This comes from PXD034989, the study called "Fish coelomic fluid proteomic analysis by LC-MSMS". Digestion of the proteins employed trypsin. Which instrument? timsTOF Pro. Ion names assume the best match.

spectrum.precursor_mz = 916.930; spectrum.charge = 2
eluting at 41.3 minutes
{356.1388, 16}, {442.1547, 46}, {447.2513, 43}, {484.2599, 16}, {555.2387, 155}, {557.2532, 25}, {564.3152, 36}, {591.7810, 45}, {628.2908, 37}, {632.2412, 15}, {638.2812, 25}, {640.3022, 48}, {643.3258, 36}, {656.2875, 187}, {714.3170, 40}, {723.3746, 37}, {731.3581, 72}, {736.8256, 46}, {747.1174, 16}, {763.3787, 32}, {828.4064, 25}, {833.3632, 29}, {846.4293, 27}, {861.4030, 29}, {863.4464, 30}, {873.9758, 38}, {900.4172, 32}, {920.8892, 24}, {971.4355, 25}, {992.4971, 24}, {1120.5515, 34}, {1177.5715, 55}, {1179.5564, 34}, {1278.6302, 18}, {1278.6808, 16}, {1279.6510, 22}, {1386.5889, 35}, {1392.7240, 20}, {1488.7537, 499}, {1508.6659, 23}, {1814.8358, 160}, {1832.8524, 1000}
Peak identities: {"y5": 447.2513, "y9": 863.4464, "y10 +E": 992.4971, "y11 +Q": 1120.5515, "y12 +G": 1177.5715, "y13 +T": 1278.6302, "y15 +PL": 1488.7537, "b5": 442.1547, "b6 +L": 555.2387, "b7 +T": 656.2875, "b14": 1386.5889, "y9-NH3": 846.4293, "b7-H2O": 638.2812, "a7": 628.2908, "p": 1832.8524}
What it could be:
1. GDGDPLTGQETTDVSAAAK | 0.90
Formula: C74H121N21O33; Explained intensity: 70%; Bonds covered: 8 of 18